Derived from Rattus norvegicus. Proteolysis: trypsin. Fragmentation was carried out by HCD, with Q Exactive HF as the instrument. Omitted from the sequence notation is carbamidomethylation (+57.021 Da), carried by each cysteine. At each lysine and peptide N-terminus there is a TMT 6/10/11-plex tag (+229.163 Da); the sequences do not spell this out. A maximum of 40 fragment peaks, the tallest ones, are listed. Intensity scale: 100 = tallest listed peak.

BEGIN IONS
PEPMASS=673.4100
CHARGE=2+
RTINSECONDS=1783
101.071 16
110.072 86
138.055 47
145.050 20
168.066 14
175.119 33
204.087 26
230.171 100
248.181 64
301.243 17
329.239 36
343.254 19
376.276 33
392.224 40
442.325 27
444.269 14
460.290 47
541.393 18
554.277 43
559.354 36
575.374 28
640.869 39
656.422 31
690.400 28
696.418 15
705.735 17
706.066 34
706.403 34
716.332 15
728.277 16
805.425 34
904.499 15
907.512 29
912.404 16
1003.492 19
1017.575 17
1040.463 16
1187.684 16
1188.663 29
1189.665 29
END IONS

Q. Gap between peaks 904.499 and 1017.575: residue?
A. Taking the difference yields 113.076, in agreement with leucine or isoleucine (L/I), residue mass 113.084.

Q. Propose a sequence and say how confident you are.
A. {"VLVN[Deamidated]DAQK": 0.99}

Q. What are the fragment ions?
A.
| m/z | ion |
|---|---|
| 230.171 | whole tag |
| 329.239 | b1 |
| 805.425 | y5 |
| 376.276 | y1 |
| 656.422 | b4 |
| 690.400 | y4 |
| 575.374 | y3 |
| 442.325 | b2 |
| 541.393 | b3 |
| 301.243 | a1 |
| 1017.575 | y7 |
| 101.071 | imm(Q) |
| 904.499 | y6 |

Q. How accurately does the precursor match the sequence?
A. The error is +2.7 ppm, given a calculated m/z of 673.4082.

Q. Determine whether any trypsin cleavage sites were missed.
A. Zero missed sites.